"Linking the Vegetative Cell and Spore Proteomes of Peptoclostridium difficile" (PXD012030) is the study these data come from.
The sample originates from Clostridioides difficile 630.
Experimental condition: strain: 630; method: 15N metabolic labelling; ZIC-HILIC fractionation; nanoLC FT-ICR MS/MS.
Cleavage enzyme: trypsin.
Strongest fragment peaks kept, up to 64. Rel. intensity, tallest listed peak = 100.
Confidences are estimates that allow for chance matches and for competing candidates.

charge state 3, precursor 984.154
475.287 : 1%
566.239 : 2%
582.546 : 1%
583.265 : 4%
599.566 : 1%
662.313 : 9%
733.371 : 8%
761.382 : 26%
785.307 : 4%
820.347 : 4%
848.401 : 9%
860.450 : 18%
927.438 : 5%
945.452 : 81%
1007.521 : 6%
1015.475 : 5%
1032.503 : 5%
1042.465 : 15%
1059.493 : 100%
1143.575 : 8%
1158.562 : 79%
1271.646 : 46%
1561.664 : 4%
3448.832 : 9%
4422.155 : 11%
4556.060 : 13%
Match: VKDGDFVVFNGDTGEVIVNPDEETINK (0.90)
Calculated monoisotopic mass: 2949.4244 Da
Observed mass: 2949.440 Da
Order taken from the database: V1-F6, N10-V16, T24-K27
Annotation: y9 at 1059.493 | y8 at 945.452 | y10 at 1158.562 | y11 at 1271.646 | b7 at 761.382 | b8 at 860.450 | y9-NH3 at 1042.465 | y7 at 848.401 | b6 at 662.313 | y6 at 733.371 | b9 at 1007.521 | y8-H2O at 927.438 | y4 at 475.287